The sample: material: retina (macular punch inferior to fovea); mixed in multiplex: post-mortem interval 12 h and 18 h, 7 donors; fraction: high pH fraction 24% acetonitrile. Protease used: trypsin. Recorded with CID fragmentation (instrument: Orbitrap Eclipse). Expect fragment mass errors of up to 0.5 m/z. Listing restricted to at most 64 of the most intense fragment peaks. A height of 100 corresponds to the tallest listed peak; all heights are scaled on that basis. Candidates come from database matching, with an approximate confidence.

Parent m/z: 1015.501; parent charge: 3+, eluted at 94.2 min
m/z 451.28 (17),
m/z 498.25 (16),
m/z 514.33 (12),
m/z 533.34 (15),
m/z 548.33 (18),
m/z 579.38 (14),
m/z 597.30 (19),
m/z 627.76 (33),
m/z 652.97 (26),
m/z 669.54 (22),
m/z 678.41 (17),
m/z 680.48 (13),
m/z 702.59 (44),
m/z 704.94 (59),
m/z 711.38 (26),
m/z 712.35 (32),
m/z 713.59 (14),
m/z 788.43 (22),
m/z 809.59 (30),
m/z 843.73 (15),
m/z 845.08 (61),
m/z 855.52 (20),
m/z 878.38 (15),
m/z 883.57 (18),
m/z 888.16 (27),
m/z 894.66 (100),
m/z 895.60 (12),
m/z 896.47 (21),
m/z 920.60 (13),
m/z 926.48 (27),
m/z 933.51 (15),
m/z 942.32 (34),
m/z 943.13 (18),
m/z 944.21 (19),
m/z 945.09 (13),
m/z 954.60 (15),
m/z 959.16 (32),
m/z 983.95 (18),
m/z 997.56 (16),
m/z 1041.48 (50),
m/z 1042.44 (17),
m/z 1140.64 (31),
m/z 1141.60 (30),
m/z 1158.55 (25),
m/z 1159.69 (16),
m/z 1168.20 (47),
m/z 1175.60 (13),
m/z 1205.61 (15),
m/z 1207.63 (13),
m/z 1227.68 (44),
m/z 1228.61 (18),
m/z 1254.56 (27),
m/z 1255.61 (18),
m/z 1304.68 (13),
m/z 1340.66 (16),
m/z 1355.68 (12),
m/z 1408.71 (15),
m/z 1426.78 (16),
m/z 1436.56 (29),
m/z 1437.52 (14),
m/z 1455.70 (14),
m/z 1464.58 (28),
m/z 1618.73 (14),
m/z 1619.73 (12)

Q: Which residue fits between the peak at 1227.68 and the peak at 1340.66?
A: A residue mass of 113.08, that of leucine or isoleucine (L/I), matches the observed gap of 112.98.

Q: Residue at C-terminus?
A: The residue is arginine (R).

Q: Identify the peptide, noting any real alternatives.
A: (tmtpro)-EVFESMNLTAYDLSVDTLDVHADR
Certainty: 99%

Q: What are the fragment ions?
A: {"y4": 498.25, "y5": 597.30, "y6": 712.35, "y8": 926.48, "y9": 1041.48, "y10": 1140.64, "y11": 1227.68, "y12": 1340.66, "y13": 1455.70, "y14": 1618.73, "b2": 533.34, "b3": 680.48, "b5": 896.47, "b8": 1254.56, "b9": 1355.68, "b10": 1426.78, "b5-H2O": 878.38, "b10-H2O": 1408.71, "b4 or y14^2+": 809.59, "b14-H2O^2+ or y17-NH3^2+": 944.21, "y9 M+1": 1042.44, "y11 M+1": 1228.61, "b8 M+1": 1255.61, "y14 M+1": 1619.73}

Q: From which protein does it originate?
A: AMP deaminase 2 (AMPD2, Q01433), residues 404 to 427.

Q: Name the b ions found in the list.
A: b2, b3, b5, b8, b9 and b10.